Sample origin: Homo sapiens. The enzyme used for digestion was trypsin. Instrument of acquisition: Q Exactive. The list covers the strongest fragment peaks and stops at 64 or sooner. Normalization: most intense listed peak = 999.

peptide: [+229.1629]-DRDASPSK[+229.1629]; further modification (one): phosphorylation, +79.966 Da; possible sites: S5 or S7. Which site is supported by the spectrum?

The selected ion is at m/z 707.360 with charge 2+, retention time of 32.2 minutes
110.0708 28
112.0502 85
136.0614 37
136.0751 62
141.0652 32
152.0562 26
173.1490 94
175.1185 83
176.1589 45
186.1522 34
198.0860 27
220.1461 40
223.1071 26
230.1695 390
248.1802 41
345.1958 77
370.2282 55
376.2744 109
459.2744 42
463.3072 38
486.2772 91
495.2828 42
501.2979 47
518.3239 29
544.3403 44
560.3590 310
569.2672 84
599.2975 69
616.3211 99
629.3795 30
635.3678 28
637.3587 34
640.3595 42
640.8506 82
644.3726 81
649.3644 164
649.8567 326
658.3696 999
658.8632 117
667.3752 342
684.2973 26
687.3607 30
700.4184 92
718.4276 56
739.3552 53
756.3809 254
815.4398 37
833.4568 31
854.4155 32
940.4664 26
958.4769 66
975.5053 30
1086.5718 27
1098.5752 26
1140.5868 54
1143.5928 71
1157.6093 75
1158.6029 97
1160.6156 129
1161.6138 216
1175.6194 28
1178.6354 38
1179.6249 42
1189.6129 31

S5, not S7, is consistent with y2 at 463.3072 and y3 at 560.3590. The site is S5: [+229.1629]-DRDAS[+79.9663]PSK[+229.1629].

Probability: 99%
Identified fragments: {"658.3696": "p-H3PO4²⁺", "230.1695": "intact tag", "560.3590": "y3", "756.3809": "b5-H3PO4", "376.2744": "y1", "616.3211": "b3", "700.4184": "y5-H3PO4", "486.2772": "y7-H3PO4²⁺", "345.1958": "b1", "599.2975": "b3-NH3", "501.2979": "b2", "463.3072": "y2", "815.4398": "y6-H3PO4", "629.3795": "y4-H3PO4", "687.3607": "b4", "940.4664": "b7-H3PO4"}